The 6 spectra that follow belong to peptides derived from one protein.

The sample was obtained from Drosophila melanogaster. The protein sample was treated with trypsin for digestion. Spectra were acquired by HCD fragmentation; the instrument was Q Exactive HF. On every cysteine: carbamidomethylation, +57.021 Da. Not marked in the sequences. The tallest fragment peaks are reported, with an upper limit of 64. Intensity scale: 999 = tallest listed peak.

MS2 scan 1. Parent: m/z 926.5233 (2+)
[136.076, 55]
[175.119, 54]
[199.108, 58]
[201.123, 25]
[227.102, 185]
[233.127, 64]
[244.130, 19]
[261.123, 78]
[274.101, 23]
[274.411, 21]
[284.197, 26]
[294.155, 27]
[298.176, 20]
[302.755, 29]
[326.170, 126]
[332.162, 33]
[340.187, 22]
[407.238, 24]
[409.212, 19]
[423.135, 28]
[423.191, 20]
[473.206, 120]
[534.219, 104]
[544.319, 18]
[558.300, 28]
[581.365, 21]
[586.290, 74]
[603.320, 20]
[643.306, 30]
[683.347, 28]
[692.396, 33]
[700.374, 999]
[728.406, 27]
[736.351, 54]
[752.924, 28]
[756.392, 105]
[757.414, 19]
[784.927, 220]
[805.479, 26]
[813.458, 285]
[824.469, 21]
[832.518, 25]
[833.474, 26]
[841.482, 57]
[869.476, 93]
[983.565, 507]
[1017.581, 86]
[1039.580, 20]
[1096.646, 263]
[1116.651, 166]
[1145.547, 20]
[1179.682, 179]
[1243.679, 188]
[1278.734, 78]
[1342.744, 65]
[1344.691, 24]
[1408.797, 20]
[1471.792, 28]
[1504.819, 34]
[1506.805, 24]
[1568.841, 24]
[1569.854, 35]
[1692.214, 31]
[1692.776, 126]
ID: LGLPEVM[Oxidation]LGLLPGGGGTVR (99%)
Fragment annotation: 175.119 = y1 | 603.320 = y7 | 700.374 = y8 | 813.458 = y9 | 407.238 = y9++ | 983.565 = y11 | 1096.646 = y12 | 1243.679 = y13 | 1342.744 = y14 | 1471.792 = y15 | 1568.841 = y16 | 784.927 = y16++ | 284.197 = b3 | 756.392 = b7 | 869.476 = b8 | 1039.580 = b10 | 586.290 = y7-NH3 | 683.347 = y8-NH3 | 1179.682 = y13-CH4SO | 752.924 = y16-CH4SO++ | 692.396 = b7-CH4SO | 805.479 = b8-CH4SO | 841.482 = a8 | 199.108 = internal PE-CO | 201.123 = internal TV | 227.102 = internal PE | 326.170 = internal PEV | 340.187 = internal LPE | 473.206 = internal PEVM[Oxidation] | 1569.854 = y16 isotope

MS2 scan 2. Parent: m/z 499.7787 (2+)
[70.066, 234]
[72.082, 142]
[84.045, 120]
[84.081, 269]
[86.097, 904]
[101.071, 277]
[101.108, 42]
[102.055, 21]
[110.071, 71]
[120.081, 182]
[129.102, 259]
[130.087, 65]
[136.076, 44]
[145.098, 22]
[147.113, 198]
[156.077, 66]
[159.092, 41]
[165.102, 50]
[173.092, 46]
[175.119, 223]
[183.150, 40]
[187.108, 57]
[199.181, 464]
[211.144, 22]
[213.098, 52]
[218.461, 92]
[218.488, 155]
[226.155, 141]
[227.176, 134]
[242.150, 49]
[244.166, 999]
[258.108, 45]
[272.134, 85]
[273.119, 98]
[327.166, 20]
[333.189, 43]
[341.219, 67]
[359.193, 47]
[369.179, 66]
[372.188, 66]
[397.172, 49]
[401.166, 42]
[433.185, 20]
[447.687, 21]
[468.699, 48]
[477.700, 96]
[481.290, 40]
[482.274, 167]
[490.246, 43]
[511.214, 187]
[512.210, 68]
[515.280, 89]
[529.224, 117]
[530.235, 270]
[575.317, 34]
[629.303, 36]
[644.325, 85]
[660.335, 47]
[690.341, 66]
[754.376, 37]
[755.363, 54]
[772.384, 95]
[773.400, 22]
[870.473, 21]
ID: LLQEGVDPK (99%)
Fragment annotation: 147.113 = y1 | 244.166 = y2 | 359.193 = y3 | 515.280 = y5 | 644.325 = y6 | 772.384 = y7 | 227.176 = b2 | 129.102 = y1-H2O | 130.087 = y1-NH3 | 226.155 = y2-H2O | 754.376 = y7-H2O | 755.363 = y7-NH3 | 199.181 = a2 | 242.150 = internal LQ | 258.108 = internal QE | 369.179 = internal GVDP | 401.166 = internal EGVD | 70.066 = imm P | 72.082 = imm V | 84.045 = imm E-H2O | 84.081 = imm K-NH3 | 86.097 = imm L/I | 101.071 = imm Q | 101.108 = imm K | 102.055 = imm E

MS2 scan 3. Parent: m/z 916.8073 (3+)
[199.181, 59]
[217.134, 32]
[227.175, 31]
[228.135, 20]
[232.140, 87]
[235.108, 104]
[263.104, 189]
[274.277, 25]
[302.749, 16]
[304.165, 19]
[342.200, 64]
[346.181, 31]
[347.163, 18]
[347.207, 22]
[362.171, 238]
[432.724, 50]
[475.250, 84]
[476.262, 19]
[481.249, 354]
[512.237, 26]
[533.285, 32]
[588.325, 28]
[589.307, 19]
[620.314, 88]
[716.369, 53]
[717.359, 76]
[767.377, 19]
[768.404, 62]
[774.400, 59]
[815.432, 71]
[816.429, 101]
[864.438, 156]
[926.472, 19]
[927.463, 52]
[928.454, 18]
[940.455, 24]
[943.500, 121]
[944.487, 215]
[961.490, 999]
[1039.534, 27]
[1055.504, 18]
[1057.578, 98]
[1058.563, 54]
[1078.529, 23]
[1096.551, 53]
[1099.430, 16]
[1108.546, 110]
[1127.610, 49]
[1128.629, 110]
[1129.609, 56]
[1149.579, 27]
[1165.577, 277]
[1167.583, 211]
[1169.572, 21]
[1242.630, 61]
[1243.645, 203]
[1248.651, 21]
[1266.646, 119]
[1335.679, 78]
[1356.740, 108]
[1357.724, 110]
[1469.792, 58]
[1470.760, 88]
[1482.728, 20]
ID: ILDSPLEGDVGAVFGLGFPPFSGGPFR (99%)
Fragment annotation: 476.262 = y4 | 533.285 = y5 | 620.314 = y6 | 767.377 = y7 | 864.438 = y8 | 432.724 = y8++ | 961.490 = y9 | 481.249 = y9++ | 1108.546 = y10 | 1165.577 = y11 | 1335.679 = y13 | 1482.728 = y14 | 1055.504 = y21++ | 227.175 = b2 | 342.200 = b3 | 768.404 = b7 | 940.455 = b9 | 1039.534 = b10 | 1096.551 = b11 | 1167.583 = b12 | 1266.646 = b13 | 1470.760 = b15 | 1078.529 = b11-H2O | 1149.579 = b12-H2O | 1248.651 = b13-H2O | 199.181 = a2 | 228.135 = internal VGA | 235.108 = internal FS | 304.165 = internal VFG | 512.237 = internal PLEGD
Probable co-eluting peptide: DFVLLDAIQVQLENGR, 2+, precursor 915.49. Ions: 232.140 = y2 | 263.104 = b2 | 346.181 = y3 | 362.171 = b3 | 716.369 = y6 | 774.400 = b7 | 815.432 = y7 | 1127.610 = y10

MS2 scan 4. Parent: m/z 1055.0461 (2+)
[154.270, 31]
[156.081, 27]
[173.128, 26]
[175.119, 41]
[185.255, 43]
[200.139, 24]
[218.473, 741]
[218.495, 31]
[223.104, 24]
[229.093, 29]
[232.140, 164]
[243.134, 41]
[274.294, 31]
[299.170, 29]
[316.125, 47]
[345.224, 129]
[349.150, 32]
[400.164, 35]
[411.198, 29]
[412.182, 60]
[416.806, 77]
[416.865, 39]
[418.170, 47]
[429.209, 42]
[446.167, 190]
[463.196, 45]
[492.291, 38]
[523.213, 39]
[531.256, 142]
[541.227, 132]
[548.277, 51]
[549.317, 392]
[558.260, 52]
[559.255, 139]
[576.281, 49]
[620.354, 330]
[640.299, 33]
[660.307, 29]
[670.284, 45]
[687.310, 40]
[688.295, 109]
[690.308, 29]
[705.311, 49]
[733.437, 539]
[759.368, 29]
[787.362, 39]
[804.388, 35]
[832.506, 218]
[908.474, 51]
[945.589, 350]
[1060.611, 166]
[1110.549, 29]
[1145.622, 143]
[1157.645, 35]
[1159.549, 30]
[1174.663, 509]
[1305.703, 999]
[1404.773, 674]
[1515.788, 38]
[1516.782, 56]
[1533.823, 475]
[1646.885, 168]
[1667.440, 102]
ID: FSGGNLEVMNDLVLAGFLGR (99%)
Fragment annotation: 175.119 = y1 | 232.140 = y2 | 345.224 = y3 | 492.291 = y4 | 549.317 = y5 | 620.354 = y6 | 733.437 = y7 | 832.506 = y8 | 945.589 = y9 | 1060.611 = y10 | 1174.663 = y11 | 1305.703 = y12 | 1404.773 = y13 | 1533.823 = y14 | 1646.885 = y15 | 349.150 = b4 | 463.196 = b5 | 576.281 = b6 | 705.311 = b7 | 804.388 = b8 | 1157.645 = y11-NH3 | 1515.788 = y14-H2O | 1516.782 = y14-NH3 | 446.167 = b5-NH3 | 558.260 = b6-H2O | 559.255 = b6-NH3 | 687.310 = b7-H2O | 688.295 = b7-NH3 | 787.362 = b8-NH3 | 229.093 = internal GGN | 243.134 = internal LE | 316.125 = internal SGGN

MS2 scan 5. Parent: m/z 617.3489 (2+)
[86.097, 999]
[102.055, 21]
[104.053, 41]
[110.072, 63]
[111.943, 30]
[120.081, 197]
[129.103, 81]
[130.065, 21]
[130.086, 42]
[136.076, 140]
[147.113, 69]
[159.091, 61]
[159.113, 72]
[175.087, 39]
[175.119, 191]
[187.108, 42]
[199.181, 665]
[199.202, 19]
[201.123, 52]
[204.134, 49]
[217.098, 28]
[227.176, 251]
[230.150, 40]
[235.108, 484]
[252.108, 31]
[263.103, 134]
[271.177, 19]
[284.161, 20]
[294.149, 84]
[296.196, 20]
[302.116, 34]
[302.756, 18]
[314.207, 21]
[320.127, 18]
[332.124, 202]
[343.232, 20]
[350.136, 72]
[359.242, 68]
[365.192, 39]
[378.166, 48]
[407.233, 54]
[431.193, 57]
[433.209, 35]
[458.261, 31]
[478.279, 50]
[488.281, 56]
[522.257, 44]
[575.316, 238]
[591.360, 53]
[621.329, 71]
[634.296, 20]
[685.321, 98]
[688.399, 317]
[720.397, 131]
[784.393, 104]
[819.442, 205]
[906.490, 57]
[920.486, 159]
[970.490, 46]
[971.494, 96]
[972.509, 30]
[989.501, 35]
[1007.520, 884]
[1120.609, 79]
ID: ILSTMLSEAIR (99%)
Fragment annotation: 175.119 = y1 | 359.242 = y3 | 488.281 = y4 | 575.316 = y5 | 688.399 = y6 | 819.442 = y7 | 920.486 = y8 | 1007.520 = y9 | 1120.609 = y10 | 227.176 = b2 | 314.207 = b3 | 271.177 = y2-NH3 | 989.501 = y9-H2O | 296.196 = b3-H2O | 199.181 = a2 | 201.123 = internal LS | 302.116 = internal STM-H2O | 320.127 = internal STM | 433.209 = internal LSTM | 86.097 = imm L/I | 102.055 = imm E | 104.053 = imm M

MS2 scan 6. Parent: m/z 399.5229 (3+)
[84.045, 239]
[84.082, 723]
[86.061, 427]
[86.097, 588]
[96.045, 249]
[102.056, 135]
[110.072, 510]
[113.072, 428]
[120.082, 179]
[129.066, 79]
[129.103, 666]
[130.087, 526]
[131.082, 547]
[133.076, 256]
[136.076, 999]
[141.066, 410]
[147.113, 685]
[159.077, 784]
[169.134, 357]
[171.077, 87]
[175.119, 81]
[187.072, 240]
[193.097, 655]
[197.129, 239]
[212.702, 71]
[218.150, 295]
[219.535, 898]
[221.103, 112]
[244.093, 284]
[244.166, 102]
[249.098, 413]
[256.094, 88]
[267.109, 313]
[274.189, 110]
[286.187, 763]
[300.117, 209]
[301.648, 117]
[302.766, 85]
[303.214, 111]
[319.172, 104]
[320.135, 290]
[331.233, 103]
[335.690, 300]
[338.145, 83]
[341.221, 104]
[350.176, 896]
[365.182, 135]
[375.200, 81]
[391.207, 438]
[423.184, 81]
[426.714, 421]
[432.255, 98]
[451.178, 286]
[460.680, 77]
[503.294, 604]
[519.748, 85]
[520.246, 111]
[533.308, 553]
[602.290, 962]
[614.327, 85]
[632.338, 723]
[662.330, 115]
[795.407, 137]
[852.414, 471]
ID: GTDAGYEAERK (99%)
Fragment annotation: 147.113 = y1 | 303.214 = y2 | 432.255 = y3 | 503.294 = y4 | 632.338 = y5 | 795.407 = y6 | 852.414 = y7 | 426.714 = y7++ | 519.748 = y9++ | 159.077 = b2 | 129.103 = y1-H2O | 130.087 = y1-NH3 | 286.187 = y2-NH3 | 614.327 = y5-H2O | 141.066 = b2-H2O | 256.094 = b3-H2O | 131.082 = a2 | 244.093 = internal DAG | 84.045 = imm E-H2O | 84.082 = imm K-NH3 | 102.056 = imm E | 136.076 = imm Y | 520.246 = y9++ isotope

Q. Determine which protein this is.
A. Trifunctional enzyme subunit alpha, mitochondrial (Mtpalpha, Q9V397).

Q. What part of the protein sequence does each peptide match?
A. LGLPEVMLGLLPGGGGTVR (180-198), GTDAGYEAERK (327-337), ILSTMLSEAIR (562-572), LLQEGVDPK (573-581), FSGGNLEVMNDLVLAGFLGR (623-642), ILDSPLEGDVGAVFGLGFPPFSGGPFR (706-732).

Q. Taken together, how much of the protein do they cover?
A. 97 of 783 amino acid residues (12%).